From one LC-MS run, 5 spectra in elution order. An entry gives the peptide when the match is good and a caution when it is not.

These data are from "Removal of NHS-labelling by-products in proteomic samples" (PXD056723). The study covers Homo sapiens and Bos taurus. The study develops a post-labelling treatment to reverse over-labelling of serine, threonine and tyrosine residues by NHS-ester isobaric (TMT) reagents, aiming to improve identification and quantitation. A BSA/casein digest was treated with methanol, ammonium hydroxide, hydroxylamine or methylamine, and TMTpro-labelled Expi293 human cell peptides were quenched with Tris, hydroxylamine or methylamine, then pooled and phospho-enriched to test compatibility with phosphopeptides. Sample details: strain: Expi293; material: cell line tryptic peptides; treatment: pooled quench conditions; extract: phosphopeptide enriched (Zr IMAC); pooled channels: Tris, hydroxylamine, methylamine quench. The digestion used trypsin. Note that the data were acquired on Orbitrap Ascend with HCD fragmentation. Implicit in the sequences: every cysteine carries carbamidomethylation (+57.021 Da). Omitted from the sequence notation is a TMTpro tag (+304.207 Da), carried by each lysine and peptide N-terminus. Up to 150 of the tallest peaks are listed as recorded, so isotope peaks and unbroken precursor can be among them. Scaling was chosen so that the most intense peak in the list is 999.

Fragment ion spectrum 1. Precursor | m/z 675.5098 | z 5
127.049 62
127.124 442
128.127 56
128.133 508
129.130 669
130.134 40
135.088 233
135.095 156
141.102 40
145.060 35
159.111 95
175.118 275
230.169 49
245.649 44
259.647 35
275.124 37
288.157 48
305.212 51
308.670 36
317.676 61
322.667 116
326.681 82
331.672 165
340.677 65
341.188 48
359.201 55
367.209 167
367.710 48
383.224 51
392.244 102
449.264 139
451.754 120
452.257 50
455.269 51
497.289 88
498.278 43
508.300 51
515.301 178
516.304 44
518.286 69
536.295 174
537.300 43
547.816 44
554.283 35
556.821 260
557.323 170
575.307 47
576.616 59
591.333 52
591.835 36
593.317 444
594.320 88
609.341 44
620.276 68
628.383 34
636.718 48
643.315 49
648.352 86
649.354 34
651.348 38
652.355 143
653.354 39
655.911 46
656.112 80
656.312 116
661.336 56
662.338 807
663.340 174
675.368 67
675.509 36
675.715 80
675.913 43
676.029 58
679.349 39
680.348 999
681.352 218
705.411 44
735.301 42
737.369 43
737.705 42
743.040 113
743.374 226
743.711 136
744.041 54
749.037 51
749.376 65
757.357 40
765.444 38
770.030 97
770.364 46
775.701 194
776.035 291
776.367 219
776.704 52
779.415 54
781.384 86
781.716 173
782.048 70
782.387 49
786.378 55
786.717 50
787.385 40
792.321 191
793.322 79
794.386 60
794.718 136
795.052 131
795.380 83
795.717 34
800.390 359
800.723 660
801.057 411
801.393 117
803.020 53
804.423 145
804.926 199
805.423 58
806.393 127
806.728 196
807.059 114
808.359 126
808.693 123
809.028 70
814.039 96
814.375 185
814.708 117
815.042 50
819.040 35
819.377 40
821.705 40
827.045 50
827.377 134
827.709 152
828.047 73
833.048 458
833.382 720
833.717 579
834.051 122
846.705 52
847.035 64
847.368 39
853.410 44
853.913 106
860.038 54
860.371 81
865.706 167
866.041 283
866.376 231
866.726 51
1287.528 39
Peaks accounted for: 175.118 [y1] | 515.301 [y4] | 628.383 [y5] | 765.444 [y6] | 383.224 [y6^2+] | 451.754 [y7^2+] | 508.300 [y8^2+] | 556.821 [y9^2+] | 853.410 [y14^2+] | 808.359 [y20^3+] | 392.244 [b1] | 449.264 [b2] | 536.295 [b3] | 593.317 [b4] | 680.348 [b5] | 779.415 [b6] | 497.289 [y4-18] | 498.278 [y4-17] | 547.816 [y9-18^2+] | 591.333 [y10-98^2+] | 648.352 [y11-98^2+] | 804.423 [y14-98^2+] | 518.286 [b3-18] | 575.307 [b4-18] | 662.338 [b5-18] | 652.355 [a5] | 341.188 [int(PSR)] | 305.212 [tag ion] | 127.124 [reporter ion] | 128.127 [reporter ion] | 128.133 [reporter ion] | 129.130 [reporter ion] | 130.134 [reporter ion] | 452.257 [y7^2+ 13C] | 516.304 [y4 13C] | 537.300 [b3 13C] | 557.323 [y9^2+ 13C] | 591.835 [y10-98^2+ 13C] | 594.320 [b4 13C] | 653.354 [a5 13C] | 663.340 [b5-18 13C] | 681.352 [b5 13C] | 804.926 [y14-98^2+ 13C] | 805.423 [y14-98^2+ 13C2] | 808.693 [y20^3+ 13C] | 809.028 [y20^3+ 13C2] | 853.913 [y14^2+ 13C]
Candidate: SGSGSVGNGSSRYS[Phospho]PSQNS[Phospho]PIHHIPSRR at M+1 (confidence 40%) / SGSGSVGN[Deamidated]GS[Phospho]SRYSPSQNS[Phospho]PIHHIPSRR (confidence 35%) / SGSGSVGNGS[Phospho]SRYSPSQNS[Phospho]PIHHIPSRR at M+1 (confidence 10%) / SGSGSVGNGSS[Phospho]RYSPSQNS[Phospho]PIHHIPSRR at M+1 (confidence 10%)

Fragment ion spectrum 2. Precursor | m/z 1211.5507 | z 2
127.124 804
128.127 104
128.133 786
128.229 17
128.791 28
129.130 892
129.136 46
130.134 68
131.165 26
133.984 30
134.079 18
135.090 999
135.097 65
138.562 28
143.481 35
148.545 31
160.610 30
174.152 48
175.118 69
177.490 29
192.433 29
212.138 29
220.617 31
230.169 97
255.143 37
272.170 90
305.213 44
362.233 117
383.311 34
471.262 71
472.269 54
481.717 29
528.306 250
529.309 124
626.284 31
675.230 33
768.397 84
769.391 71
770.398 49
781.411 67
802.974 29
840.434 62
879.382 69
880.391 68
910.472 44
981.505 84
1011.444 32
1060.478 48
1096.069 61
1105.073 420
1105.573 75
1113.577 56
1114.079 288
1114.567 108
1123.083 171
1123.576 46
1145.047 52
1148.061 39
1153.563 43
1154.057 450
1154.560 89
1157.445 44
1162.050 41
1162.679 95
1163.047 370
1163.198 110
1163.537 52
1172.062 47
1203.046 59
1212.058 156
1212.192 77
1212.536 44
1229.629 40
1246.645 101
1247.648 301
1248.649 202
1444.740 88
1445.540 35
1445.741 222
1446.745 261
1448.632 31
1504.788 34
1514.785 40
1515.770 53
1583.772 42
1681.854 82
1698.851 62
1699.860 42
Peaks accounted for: 175.118 [y1] | 272.170 [y2] | 471.262 [y4] | 768.397 [y7] | 910.472 [y9] | 981.505 [y10] | 1246.645 [y13] | 1444.740 [y15] | 362.233 [b1] | 626.284 [b3] | 255.143 [y2-17] | 1229.629 [y13-17] | 528.306 [b3-98] | 879.382 [b6-98] | 1157.445 [b8-18] | 1162.050 [parent-98^2+] | 305.213 [tag ion] | 127.124 [reporter ion] | 128.127 [reporter ion] | 128.133 [reporter ion] | 129.130 [reporter ion] | 129.136 [reporter ion] | 130.134 [reporter ion] | 529.309 [b3-98 13C] | 880.391 [b6-98 13C] | 1247.648 [y13 13C] | 1248.649 [y13 13C2] | 1445.741 [y15 13C] | 1446.745 [y15 13C2]
Candidate: GPS[Phospho]PSS[Phospho]PTPPAAAAPAEQAPR at M+1 (confidence 80%) / GPS[Phospho]PS[Phospho]SPTPPAAAAPAEQAPR at M+1 (confidence 20%)
Protein match: Glucocorticoid-induced transcript 1 protein (GLCCI1, Q86VQ1)

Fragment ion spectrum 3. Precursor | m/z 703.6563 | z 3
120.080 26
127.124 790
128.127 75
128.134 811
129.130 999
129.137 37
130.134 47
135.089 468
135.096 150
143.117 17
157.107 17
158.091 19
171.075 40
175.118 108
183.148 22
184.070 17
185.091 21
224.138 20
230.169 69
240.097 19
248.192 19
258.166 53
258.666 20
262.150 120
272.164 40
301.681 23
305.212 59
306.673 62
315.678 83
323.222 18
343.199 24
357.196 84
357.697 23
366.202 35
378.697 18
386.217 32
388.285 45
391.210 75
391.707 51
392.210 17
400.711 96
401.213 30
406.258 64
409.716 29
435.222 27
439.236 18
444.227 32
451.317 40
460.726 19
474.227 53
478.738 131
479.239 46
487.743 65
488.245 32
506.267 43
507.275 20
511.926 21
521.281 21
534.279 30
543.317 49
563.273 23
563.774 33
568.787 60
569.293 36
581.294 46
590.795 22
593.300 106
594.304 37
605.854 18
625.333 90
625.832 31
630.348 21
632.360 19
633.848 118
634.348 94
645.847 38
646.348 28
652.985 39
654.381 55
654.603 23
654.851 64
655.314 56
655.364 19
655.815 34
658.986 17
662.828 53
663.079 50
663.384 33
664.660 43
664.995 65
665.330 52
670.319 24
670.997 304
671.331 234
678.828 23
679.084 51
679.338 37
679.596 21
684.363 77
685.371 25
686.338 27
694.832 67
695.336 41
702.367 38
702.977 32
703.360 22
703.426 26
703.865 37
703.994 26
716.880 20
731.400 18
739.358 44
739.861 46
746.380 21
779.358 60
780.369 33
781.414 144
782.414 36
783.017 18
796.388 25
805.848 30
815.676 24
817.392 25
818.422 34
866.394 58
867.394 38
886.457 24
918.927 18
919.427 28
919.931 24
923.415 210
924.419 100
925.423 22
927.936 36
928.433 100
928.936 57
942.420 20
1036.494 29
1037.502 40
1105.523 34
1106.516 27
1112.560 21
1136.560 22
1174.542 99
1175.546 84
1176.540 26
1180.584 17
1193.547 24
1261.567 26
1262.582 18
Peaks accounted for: 175.118 [y1] | 262.150 [y2] | 506.267 [y4] | 593.300 [y5] | 779.358 [y7] | 866.394 [y8] | 923.415 [y9] | 1036.494 [y10] | 406.258 [b1] | 543.317 [b2] | 272.164 [b2^2+] | 630.348 [b3] | 315.678 [b3^2+] | 731.400 [b4] | 366.202 [b4^2+] | 818.422 [b5] | 409.716 [b5^2+] | 157.107 [y1-18] | 158.091 [y1-17] | 391.210 [y3-18] | 1105.523 [y11-18] | 306.673 [b3-18^2+] | 357.196 [b4-18^2+] | 400.711 [b5-18^2+] | 444.227 [b6-98^2+] | 487.743 [b7-98^2+] | 120.080 [Imm-F] | 305.212 [tag ion] | 127.124 [reporter ion] | 128.127 [reporter ion] | 128.134 [reporter ion] | 129.130 [reporter ion] | 129.137 [reporter ion] | 130.134 [reporter ion] | 357.697 [b4-18^2+ 13C] | 392.210 [y3-18 13C] | 401.213 [b5-18^2+ 13C] | 488.245 [b7-98^2+ 13C] | 507.275 [y4 13C] | 594.304 [y5 13C] | 867.394 [y8 13C] | 924.419 [y9 13C] | 925.423 [y9 13C2] | 1037.502 [y10 13C] | 1106.516 [y11-18 13C]
Candidate: THSTSS[Phospho]SLGSGESPFSR at M+1 (confidence 60%) / THSTSSS[Phospho]LGSGESPFSR at M+1 (confidence 20%) / THSTS[Phospho]SSLGSGESPFSR at M+1 (confidence 15%)
Protein match: Protein NDRG3 (NDRG3, Q9UGV2)

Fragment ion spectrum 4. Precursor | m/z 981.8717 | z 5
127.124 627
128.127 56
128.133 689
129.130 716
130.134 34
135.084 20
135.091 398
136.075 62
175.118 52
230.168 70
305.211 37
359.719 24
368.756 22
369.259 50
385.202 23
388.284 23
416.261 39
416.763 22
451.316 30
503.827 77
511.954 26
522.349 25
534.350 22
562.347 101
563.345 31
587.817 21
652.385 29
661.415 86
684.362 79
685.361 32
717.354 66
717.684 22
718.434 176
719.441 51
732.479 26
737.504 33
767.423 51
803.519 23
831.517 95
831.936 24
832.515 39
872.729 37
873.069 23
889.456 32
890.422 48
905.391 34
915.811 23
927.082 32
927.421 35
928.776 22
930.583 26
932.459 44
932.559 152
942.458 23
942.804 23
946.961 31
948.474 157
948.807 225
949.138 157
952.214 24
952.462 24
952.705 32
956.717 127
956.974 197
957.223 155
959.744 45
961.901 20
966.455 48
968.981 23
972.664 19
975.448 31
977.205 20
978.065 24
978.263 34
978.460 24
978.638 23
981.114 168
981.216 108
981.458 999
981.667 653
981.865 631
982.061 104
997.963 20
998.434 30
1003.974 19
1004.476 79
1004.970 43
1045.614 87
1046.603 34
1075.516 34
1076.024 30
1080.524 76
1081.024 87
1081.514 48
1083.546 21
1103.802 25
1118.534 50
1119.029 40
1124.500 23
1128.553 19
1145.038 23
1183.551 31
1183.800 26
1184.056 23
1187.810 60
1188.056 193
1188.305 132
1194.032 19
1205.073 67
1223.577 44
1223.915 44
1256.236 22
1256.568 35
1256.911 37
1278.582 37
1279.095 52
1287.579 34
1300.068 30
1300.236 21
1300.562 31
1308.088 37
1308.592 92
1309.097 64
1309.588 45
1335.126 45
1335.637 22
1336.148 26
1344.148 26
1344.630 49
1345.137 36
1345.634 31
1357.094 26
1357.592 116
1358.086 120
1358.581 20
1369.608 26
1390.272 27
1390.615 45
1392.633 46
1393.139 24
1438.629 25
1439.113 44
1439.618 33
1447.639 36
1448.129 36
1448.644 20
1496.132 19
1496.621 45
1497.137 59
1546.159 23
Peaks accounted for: 175.118 [y1] | 511.954 [y10^3+] | 1075.516 [y15^2+] | 717.354 [y15^3+] | 1205.073 [y18^2+] | 1278.582 [y19^2+] | 1335.126 [y20^2+] | 890.422 [y20^3+] | 1392.633 [y21^2+] | 928.776 [y21^3+] | 966.455 [y22^3+] | 1124.500 [y26^3+] | 1300.236 [y31^3+] | 1357.592 [y33^3+] | 737.504 [b1] | 369.259 [b1^2+] | 503.827 [b4^2+] | 652.385 [b7^2+] | 767.423 [b9^2+] | 831.936 [b10^2+] | 889.456 [b11^2+] | 946.961 [b12^2+] | 1004.476 [b13^2+] | 1118.534 [b15^2+] | 684.362 [y5-18] | 1083.546 [y9-18] | 1369.608 [b20-17^2+] | 978.065 [parent-18^5+] | 978.263 [parent-17^5+] | 981.667 [parent^5+] | 305.211 [tag ion] | 127.124 [reporter ion] | 128.127 [reporter ion] | 128.133 [reporter ion] | 129.130 [reporter ion] | 130.134 [reporter ion] | 685.361 [y5-18 13C] | 717.684 [y15^3+ 13C] | 978.460 [parent-17^5+ 13C] | 981.865 [parent^5+ 13C] | 982.061 [parent^5+ 13C2] | 1004.970 [b13^2+ 13C] | 1076.024 [y15^2+ 13C] | 1119.029 [b15^2+ 13C] | 1279.095 [y19^2+ 13C] | 1300.562 [y31^3+ 13C] | 1335.637 [y20^2+ 13C] | 1336.148 [y20^2+ 13C2] | 1393.139 [y21^2+ 13C]
Candidate: KPATPAEDDEDDDIDLFGSDNEEEDKEAAQLREER at M+1 (confidence 90%)
Elemental formula: C187[13C]21H326N48[15N]6O81
Calculated monoisotopic mass: 4903.3577 Da
Protein match: Elongation factor 1-delta (EEF1D, P29692)

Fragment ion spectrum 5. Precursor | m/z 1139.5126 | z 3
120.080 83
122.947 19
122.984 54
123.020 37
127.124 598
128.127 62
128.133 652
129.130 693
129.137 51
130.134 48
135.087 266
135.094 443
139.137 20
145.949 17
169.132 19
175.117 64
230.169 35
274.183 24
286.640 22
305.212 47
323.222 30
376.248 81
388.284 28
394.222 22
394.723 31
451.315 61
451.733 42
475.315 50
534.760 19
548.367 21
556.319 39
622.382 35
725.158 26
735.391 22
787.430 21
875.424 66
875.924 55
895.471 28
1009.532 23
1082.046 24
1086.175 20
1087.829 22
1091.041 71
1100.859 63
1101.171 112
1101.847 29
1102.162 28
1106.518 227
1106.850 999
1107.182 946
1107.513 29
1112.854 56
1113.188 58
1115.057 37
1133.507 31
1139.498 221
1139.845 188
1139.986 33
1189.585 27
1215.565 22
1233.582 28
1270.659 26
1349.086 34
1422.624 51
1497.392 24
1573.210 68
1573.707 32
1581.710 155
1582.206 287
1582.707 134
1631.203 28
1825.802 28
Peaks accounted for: 175.117 [y1] | 274.183 [y2] | 787.430 [y6] | 394.222 [y6^2+] | 451.733 [y7^2+] | 376.248 [b1] | 475.315 [b2] | 622.382 [b3] | 895.471 [b6] | 1825.802 [b17] | 875.424 [y15-98^2+] | 1106.518 [parent-98^3+] | 1133.507 [parent-17^3+] | 120.080 [Imm-F] | 305.212 [tag ion] | 127.124 [reporter ion] | 128.127 [reporter ion] | 128.133 [reporter ion] | 129.130 [reporter ion] | 129.137 [reporter ion] | 130.134 [reporter ion] | 394.723 [y6^2+ 13C] | 875.924 [y15-98^2+ 13C] | 1106.850 [parent-98^3+ 13C] | 1107.182 [parent-98^3+ 13C2] | 1107.513 [parent-98^3+ 13C3]
Candidate: AVFGESGGGGGSGEDEQFLGFGS[Phospho]DEEVRVR at M+1 (confidence 85%)
Elemental formula: C136[13C]7H217N38[15N]2O55P
Calculated monoisotopic mass: 3414.5326 Da